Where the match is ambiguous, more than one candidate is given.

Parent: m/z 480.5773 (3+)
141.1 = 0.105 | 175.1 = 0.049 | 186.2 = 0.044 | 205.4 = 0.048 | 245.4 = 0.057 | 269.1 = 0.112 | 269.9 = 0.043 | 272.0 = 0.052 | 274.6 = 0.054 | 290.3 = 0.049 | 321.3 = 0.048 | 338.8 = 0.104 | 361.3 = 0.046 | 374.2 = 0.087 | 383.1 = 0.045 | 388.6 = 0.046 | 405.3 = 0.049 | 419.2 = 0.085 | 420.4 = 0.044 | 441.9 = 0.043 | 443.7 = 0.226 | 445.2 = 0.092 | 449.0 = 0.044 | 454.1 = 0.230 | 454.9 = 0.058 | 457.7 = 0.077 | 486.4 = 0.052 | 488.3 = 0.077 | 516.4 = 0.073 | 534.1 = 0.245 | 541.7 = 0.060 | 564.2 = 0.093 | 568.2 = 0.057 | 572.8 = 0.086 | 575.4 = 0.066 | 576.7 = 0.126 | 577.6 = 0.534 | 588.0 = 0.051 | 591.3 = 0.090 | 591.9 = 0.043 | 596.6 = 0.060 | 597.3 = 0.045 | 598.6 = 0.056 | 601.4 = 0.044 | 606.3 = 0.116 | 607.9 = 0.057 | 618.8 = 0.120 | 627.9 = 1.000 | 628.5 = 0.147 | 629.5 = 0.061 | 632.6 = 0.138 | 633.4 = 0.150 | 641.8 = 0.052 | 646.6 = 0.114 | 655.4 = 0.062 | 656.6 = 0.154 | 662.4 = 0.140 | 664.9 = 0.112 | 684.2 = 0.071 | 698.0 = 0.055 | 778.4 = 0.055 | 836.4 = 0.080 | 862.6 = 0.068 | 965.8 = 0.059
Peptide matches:
#1 (cam)-KTSFGSLKDEDR | 0.80
#2 K(cam)TSFGSLKDEDR | 0.10
Protein match: NADH dehydrogenase [ubiquinone] flavoprotein 1, mitochondrial (Ndufv1, Q91YT0); Protein positions: 29-40
Matched peaks, assuming the first:
627.9,y11^2+
577.6,y10^2+
534.1,y4 or y9^2+
454.1,b8^2+
633.4,b11^2+
662.4,y5
618.8,y11-H2O^2+
269.1,b2-H2O
445.2,b8-NH3^2+ or b8-H2O^2+
374.2,b3
419.2,y3
862.6,y7
778.4,b7
175.1,y1
290.3,y2
186.2,b1

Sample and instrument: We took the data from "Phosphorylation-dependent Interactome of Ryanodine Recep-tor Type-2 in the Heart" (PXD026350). Sampled organism(s): Mus musculus. Sample details: material: heart ventricle lysate. The protein sample was treated with trypsin for digestion. Setup: LTQ Orbitrap Discovery, CID. Low-resolution MS/MS; allow 0.5 m/z on fragment masses.